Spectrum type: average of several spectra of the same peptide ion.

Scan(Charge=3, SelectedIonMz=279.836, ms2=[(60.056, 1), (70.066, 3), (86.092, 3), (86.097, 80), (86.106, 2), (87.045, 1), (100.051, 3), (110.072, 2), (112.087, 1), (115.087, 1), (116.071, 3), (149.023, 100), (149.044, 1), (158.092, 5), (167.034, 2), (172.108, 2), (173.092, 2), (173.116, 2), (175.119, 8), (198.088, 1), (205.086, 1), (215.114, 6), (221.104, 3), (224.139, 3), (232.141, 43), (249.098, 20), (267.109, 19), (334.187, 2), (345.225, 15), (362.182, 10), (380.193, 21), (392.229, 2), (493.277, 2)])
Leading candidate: EHILLGR
Posterior probability: 0.99
Mods: none; Monoisotopic mass: 836.4868 Da; Bonds covered: 5 of 6; Stretches of unproven order: E1-H2
Identified fragments: 175.119 y1; 232.141 y2; 345.225 y3; 173.116 y3 2+; 267.109 b2; 380.193 b3; 493.277 b4; 158.092 y1-NH3; 215.114 y2-NH3; 249.098 b2-H2O; 362.182 b3-H2O; 86.097 L/I immonium; 110.072 H immonium; 112.087 R-NH3 immonium

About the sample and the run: The sample analysed here came from Escherichia coli. Tandem mass spectra were obtained by HCD.